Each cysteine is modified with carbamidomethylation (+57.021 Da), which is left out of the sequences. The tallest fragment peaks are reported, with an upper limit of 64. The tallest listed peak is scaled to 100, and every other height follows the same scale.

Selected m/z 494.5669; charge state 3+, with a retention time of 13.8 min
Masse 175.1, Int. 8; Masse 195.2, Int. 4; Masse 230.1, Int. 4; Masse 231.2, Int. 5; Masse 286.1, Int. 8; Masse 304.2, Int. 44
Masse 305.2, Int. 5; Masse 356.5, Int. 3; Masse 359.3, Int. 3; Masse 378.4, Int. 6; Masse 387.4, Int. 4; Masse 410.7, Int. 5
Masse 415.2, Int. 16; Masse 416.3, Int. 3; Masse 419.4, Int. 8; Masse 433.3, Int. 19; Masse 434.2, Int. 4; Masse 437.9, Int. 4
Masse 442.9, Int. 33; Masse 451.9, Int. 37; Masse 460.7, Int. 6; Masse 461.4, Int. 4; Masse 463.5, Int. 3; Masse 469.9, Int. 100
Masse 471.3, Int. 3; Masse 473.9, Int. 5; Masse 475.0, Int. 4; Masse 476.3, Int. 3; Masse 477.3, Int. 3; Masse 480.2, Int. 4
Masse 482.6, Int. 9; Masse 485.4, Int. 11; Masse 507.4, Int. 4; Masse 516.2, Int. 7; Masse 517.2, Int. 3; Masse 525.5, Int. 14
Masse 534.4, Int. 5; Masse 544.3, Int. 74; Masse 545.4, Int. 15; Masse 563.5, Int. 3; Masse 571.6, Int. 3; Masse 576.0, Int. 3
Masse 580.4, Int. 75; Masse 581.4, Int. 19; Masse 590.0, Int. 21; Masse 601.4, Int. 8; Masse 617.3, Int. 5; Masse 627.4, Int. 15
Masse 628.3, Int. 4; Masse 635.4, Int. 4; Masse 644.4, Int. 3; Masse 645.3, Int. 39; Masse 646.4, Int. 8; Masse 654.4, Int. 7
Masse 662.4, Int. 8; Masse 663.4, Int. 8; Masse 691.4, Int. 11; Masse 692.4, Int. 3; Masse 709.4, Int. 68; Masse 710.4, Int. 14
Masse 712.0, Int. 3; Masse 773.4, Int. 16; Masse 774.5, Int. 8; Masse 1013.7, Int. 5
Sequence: REEETKEFEER - 99%
PTMs: none; Mass error: -0.4 ppm; Backbone bonds with an ion: 9 of 10; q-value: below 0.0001; From protein: Small ribosomal subunit protein uS5 (rpsE, A6QJ75); Taxon: Staphylococcus aureus; Precursor neutral mass: 1480.679 Da; Residues the ladder does not order: none
Fragment annotation:
Masse 175.1, Int. 8 <y(1)>; Masse 195.2, Int. 4 <?>; Masse 230.1, Int. 4 <?>; Masse 231.2, Int. 5 <?>; Masse 286.1, Int. 8 <?>; Masse 304.2, Int. 44 <y(2)>
Masse 305.2, Int. 5 <?>; Masse 356.5, Int. 3 <?>; Masse 359.3, Int. 3 <?>; Masse 378.4, Int. 6 <?>; Masse 387.4, Int. 4 <?>; Masse 410.7, Int. 5 <?>
Masse 415.2, Int. 16 <b(3)>; Masse 416.3, Int. 3 <?>; Masse 419.4, Int. 8 <y(6)^2>; Masse 433.3, Int. 19 <y(3)>; Masse 434.2, Int. 4 <y(3) M+1>; Masse 437.9, Int. 4 <?>
Masse 442.9, Int. 33 <y(10)^3 or b(7)-H2O^2>; Masse 451.9, Int. 37 <b(7)^2>; Masse 460.7, Int. 6 <?>; Masse 461.4, Int. 4 <?>; Masse 463.5, Int. 3 <?>; Masse 469.9, Int. 100 <y(7)^2>
Masse 471.3, Int. 3 <?>; Masse 473.9, Int. 5 <?>; Masse 475.0, Int. 4 <?>; Masse 476.3, Int. 3 <?>; Masse 477.3, Int. 3 <?>; Masse 480.2, Int. 4 <?>
Masse 482.6, Int. 9 <?>; Masse 485.4, Int. 11 <?>; Masse 507.4, Int. 4 <?>; Masse 516.2, Int. 7 <?>; Masse 517.2, Int. 3 <?>; Masse 525.5, Int. 14 <b(8)^2 or y(8)-H2O^2>
Masse 534.4, Int. 5 <y(8)^2>; Masse 544.3, Int. 74 <b(4)>; Masse 545.4, Int. 15 <b(4) M+1>; Masse 563.5, Int. 3 <?>; Masse 571.6, Int. 3 <?>; Masse 576.0, Int. 3 <?>
Masse 580.4, Int. 75 <y(4)>; Masse 581.4, Int. 19 <y(4) M+1>; Masse 590.0, Int. 21 <b(9)^2 or y(9)-H2O^2>; Masse 601.4, Int. 8 <?>; Masse 617.3, Int. 5 <?>; Masse 627.4, Int. 15 <b(5)-H2O>
Masse 628.3, Int. 4 <?>; Masse 635.4, Int. 4 <?>; Masse 644.4, Int. 3 <?>; Masse 645.3, Int. 39 <b(5)>; Masse 646.4, Int. 8 <b(5) M+1>; Masse 654.4, Int. 7 <?>
Masse 662.4, Int. 8 <?>; Masse 663.4, Int. 8 <y(10)^2>; Masse 691.4, Int. 11 <?>; Masse 692.4, Int. 3 <?>; Masse 709.4, Int. 68 <y(5)>; Masse 710.4, Int. 14 <y(5) M+1>
Masse 712.0, Int. 3 <?>; Masse 773.4, Int. 16 <b(6)>; Masse 774.5, Int. 8 <b(6) M+1>; Masse 1013.7, Int. 5 <?>

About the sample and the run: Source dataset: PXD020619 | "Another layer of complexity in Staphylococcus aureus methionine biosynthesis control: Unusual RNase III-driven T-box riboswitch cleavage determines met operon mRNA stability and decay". Material from Staphylococcus aureus subsp. aureus str. Newman was analysed. Recorded for this sample: strain: Newman; material: cells; medium: chemically defined medium without methionine; treatment: methionine addition after methionine deprivation; dose: 10 mM methionine; time: 60 min after methionine addition; method: Orbitrap Elite, label-free. Protease for the digest: trypsin. Precursor fragmentation: CID. Fragment m/z values are accurate only to about 0.5.